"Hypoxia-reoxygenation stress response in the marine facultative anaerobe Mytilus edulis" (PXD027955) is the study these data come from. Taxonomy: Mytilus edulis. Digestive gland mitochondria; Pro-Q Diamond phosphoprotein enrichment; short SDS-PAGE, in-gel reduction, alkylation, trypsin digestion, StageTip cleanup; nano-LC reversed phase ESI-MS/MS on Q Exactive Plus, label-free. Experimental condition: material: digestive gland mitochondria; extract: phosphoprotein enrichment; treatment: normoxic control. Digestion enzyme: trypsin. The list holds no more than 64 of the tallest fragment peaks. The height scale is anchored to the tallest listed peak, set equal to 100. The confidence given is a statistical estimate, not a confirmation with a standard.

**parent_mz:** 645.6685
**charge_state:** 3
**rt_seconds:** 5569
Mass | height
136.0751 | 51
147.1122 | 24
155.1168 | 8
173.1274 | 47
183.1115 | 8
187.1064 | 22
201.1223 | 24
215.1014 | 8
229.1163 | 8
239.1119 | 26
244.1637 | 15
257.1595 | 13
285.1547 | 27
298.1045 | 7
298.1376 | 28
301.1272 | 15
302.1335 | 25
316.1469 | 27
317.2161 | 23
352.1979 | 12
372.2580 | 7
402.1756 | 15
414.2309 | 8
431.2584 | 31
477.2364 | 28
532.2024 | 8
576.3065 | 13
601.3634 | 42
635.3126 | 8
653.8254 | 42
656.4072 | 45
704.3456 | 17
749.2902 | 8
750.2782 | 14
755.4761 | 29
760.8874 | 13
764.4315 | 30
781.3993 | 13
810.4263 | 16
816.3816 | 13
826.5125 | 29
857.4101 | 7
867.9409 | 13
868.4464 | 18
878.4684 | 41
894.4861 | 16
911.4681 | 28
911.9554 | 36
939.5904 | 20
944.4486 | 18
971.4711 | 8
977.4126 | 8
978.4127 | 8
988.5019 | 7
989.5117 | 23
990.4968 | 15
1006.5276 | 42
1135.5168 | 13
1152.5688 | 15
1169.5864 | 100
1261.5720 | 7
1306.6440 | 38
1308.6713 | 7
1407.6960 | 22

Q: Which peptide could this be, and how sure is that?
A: LSDVLTHYQNYGLNGLK
Confidence: 0.99

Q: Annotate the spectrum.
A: 136.08 immonium Y; 147.11 y1; 173.13 a2; 183.11 b2-H2O; 187.11 internal-DV-CO; 201.12 b2; 215.10 internal-DV; 239.11 internal-TH; 285.15 internal-GLN; 298.14 b3-H2O; 301.13 internal-HY; 302.13 internal-SDV; 316.15 b3; 317.22 y3; 352.20 internal-LTH; 402.18 internal-THY; 414.23 y4-NH3; 431.26 y4; 601.36 y6; 653.83 y11++; 704.35 y12++; 760.89 y13++; 764.43 y7; 810.43 y14++; 867.94 y15++; 868.45 y15++ M+1; 878.47 y8; 1006.53 y9; 1152.57 y10-NH3; 1169.59 y10; 1306.64 y11; 1407.70 y12